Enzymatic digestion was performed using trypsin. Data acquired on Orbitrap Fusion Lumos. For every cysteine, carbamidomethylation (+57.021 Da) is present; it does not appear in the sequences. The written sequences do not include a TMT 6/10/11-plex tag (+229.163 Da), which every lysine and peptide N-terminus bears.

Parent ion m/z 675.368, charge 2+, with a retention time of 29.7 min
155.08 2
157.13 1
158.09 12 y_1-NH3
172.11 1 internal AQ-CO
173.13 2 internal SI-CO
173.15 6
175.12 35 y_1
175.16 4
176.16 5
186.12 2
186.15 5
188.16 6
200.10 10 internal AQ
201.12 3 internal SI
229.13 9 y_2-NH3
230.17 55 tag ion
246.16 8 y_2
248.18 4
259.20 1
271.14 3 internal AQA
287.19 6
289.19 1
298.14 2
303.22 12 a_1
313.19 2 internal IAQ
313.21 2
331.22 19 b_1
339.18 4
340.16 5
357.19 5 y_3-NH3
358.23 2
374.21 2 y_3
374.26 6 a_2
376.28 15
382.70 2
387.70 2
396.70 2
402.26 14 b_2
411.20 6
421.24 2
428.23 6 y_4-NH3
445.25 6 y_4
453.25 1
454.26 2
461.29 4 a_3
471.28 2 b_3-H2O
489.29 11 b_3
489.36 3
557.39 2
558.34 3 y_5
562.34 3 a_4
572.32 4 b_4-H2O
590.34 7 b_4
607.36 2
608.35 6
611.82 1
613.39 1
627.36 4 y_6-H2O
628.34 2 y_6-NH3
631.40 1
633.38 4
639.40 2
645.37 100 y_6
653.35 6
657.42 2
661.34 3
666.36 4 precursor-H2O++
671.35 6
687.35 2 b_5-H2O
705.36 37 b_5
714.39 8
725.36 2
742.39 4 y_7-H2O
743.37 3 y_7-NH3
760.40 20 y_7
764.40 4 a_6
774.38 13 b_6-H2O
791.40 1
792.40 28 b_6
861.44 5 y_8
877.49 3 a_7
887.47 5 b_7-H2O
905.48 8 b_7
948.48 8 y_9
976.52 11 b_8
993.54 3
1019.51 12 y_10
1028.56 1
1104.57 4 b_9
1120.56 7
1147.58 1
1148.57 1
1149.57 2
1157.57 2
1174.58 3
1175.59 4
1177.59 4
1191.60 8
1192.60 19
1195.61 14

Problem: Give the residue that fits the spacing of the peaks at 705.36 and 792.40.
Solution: Observed 87.04, residue mass 87.03, matched to serine (S).

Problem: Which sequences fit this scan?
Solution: TASTN(+0.98)SIAQAR, very strong

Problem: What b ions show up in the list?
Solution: b1, b2, b3, b4, b5, b6, b7, b8 and b9.

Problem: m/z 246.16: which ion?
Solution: The ion y_2 gives the peak at m/z 246.16; it corresponds to the last 2 residues (AR), charge 1+.